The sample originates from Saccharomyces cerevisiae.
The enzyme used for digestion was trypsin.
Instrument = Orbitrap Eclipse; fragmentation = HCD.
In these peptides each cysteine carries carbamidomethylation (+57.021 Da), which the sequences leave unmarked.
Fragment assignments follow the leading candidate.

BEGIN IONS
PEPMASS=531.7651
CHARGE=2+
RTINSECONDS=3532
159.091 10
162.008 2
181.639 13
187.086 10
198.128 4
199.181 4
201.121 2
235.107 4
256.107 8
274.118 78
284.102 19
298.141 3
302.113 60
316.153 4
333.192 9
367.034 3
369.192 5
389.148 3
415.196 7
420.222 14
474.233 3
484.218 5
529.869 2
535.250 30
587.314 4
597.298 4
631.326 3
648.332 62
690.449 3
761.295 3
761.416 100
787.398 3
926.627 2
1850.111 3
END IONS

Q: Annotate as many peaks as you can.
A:
| m/z | ion |
|---|---|
| 333.192 | y2 |
| 420.222 | y3 |
| 535.250 | y4 |
| 648.332 | y5 |
| 761.416 | y6 |
| 302.113 | b2 |
| 415.196 | b3 |
| 284.102 | b2-H2O |
| 274.118 | a2 |
| 159.091 | imm W |

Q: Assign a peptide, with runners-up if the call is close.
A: DWLIDSWK
Conf.: 99%

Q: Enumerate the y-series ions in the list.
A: y2, y3, y4, y5 and y6.